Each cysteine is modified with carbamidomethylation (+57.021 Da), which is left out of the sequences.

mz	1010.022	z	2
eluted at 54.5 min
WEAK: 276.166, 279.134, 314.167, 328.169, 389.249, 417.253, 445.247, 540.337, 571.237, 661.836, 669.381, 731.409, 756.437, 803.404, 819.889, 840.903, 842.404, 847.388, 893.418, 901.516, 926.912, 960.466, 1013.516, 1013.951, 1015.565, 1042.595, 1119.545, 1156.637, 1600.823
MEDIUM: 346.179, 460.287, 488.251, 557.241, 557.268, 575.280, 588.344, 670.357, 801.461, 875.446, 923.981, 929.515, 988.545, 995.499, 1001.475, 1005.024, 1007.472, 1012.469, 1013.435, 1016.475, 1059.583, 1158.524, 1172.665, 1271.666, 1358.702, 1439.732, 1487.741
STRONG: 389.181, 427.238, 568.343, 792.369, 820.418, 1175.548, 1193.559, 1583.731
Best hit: ATPDGEYLIASGIYPPQVK (99%)
Modified residues: none; Share of listed intensity explained: 16%; Measured neutral mass: 2018.029 Da
Identified fragments: 568.343 (y5) | 1175.548 (b12) | 988.545 (y9) | 923.981 (y17^2+) | 1172.665 (y11) | 1059.583 (y10) | 875.446 (y16^2+) | 847.388 (b8) | 960.466 (b9) | 731.409 (y6) | 571.237 (b6) | 901.516 (y8)

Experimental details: The material is from Arabidopsis thaliana. Experimental condition: extract: IgG bead affinity purification, in-gel tryptic digest. Protease: trypsin. Run on maXis.